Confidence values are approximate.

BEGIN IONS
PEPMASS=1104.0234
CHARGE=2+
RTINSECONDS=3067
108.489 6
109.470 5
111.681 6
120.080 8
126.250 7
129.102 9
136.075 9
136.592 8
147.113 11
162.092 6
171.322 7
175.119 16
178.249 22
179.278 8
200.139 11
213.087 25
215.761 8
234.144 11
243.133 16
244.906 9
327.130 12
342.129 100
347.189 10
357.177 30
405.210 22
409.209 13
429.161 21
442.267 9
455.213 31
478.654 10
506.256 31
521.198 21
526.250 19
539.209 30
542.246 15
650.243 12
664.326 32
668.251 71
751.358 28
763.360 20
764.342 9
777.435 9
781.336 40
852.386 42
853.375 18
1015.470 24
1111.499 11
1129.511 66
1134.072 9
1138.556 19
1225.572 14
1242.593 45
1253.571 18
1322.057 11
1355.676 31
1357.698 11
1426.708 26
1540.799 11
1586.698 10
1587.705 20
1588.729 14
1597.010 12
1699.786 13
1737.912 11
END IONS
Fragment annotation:
y1	147.113
y2	234.144
y4	405.210
y5	506.256
y7	664.326
y8	751.358
y10	1015.470
y11	1129.511
y12	1242.593
y13	1355.676
y14	1426.708
b3	327.130
b5	539.209
b6	668.251
b7	781.336
y1-H2O	129.102
y11-H2O	1111.499
y12-NH3	1225.572
b5-H2O	521.198
b6-H2O	650.243
PD internal	213.087
EL internal	243.133
PDE internal	342.129
SPDE internal	429.161
PDEL internal	455.213
PDELA internal	526.250
imm. Y	136.075
Putative peptide: (-18.01)-EQSPDELALINYTSGTTGNSK (prob. 75%)
Measured neutral mass: 2206.032 Da

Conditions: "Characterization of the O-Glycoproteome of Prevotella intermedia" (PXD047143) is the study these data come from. Sample: Prevotella intermedia ATCC 25611 = DSM 20706. Sample details: strain: ATCC 25611. The sample was digested using trypsin. Instrument: Orbitrap Fusion Lumos.